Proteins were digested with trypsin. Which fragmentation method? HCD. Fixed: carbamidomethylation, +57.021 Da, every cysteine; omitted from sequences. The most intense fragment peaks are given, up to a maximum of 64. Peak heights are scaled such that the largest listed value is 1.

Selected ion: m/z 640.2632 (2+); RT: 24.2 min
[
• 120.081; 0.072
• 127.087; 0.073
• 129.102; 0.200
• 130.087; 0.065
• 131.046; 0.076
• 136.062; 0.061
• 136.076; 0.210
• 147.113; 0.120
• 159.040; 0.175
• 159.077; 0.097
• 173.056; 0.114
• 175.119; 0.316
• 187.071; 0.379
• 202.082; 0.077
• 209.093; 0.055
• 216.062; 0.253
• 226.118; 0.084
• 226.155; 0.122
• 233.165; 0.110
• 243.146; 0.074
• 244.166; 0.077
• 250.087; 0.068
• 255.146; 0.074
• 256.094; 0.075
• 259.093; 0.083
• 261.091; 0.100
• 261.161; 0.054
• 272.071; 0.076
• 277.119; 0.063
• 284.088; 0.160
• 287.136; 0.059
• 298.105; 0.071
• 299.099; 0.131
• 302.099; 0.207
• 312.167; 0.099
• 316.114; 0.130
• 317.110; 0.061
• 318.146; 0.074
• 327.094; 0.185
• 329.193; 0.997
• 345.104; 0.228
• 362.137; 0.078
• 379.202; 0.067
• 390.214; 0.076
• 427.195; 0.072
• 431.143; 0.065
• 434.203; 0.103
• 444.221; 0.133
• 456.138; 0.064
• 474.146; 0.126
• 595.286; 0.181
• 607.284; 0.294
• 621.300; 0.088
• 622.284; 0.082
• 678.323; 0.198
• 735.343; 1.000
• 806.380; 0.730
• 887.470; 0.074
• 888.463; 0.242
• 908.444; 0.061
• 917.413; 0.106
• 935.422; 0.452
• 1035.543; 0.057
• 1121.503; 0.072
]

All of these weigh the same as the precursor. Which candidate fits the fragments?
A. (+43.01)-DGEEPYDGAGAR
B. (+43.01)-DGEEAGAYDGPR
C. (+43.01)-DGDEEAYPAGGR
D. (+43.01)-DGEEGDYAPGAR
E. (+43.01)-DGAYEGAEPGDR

Option B. Count the b and y ions that match: 8 for A, 12 for B, 4 for C, 8 for D and 5 for E.

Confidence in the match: very high
Peak identities: 131.046 is a1; 136.076 is Y immonium; 159.040 is b1; 159.077 is int GE-CO; 173.056 is int DG; 175.119 is y1; 187.071 is int GE; 216.062 is b2; 255.146 is y2-NH3; 259.093 is int EE; 298.105 is int GEE-H2O; 312.167 is y3-NH3; 316.114 is int GEE; 317.110 is a3; 327.094 is b3-H2O; 329.193 is y3; 345.104 is b3; 427.195 is y4-NH3; 444.221 is y4; 456.138 is b4-H2O; 474.146 is b4; 607.284 is y5; 678.323 is y6; 735.343 is y7; 806.380 is y8; 917.413 is y9-H2O; 935.422 is y9